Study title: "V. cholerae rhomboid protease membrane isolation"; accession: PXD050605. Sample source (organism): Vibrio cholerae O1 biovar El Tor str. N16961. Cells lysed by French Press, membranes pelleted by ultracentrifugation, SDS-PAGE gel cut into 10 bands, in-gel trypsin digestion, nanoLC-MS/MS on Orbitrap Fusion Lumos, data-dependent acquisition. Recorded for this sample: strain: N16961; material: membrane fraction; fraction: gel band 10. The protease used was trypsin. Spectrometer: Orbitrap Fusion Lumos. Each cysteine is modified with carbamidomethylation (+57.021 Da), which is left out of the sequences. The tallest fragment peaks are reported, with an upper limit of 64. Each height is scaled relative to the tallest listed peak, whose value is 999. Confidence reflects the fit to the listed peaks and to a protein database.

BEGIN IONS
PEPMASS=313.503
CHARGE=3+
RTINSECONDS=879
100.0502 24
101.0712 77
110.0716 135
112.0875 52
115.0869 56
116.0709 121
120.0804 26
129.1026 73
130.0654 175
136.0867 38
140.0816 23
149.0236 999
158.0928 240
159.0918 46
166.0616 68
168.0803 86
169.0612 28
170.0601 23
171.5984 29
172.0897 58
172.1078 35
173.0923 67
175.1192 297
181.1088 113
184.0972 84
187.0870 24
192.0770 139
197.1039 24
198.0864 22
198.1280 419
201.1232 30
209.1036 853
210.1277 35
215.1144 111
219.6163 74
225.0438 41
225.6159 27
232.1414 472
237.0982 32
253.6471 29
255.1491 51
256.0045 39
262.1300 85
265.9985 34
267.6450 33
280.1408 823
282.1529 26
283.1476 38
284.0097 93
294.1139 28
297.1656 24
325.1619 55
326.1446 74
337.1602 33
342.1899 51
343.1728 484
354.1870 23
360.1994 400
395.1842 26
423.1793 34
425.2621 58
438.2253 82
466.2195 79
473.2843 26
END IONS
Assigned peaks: [(175.1192, "y1"), (232.1414, "y2"), (360.1994, "y3"), (473.2843, "y4"), (209.1036, "b2"), (280.1408, "b3"), (466.2195, "b4"), (354.1870, "b6^2"), (158.0928, "y1-NH3"), (215.1144, "y2-NH3"), (342.1899, "y3-H2O"), (343.1728, "y3-NH3"), (172.0897, "y3-NH3^2"), (262.1300, "b3-H2O"), (181.1088, "a2"), (438.2253, "a4"), (395.1842, "HAW internal"), (101.0712, "immonium Q"), (110.0716, "immonium H"), (112.0875, "immonium R-NH3"), (159.0918, "immonium W")]
First choice: AHAWLQGR, 0.99
Formula: C42H63N15O10
Monoisotopic mass: 937.4882 Da
Bond coverage: 6 of 7
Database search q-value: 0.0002
Protein match: MoxR-related protein (VC_A0175, Q9KMZ1)
Protein positions: 264-271
Protein's organism: Vibrio cholerae
Observed mass: 937.487 Da
Residues the ladder does not order: A1-H2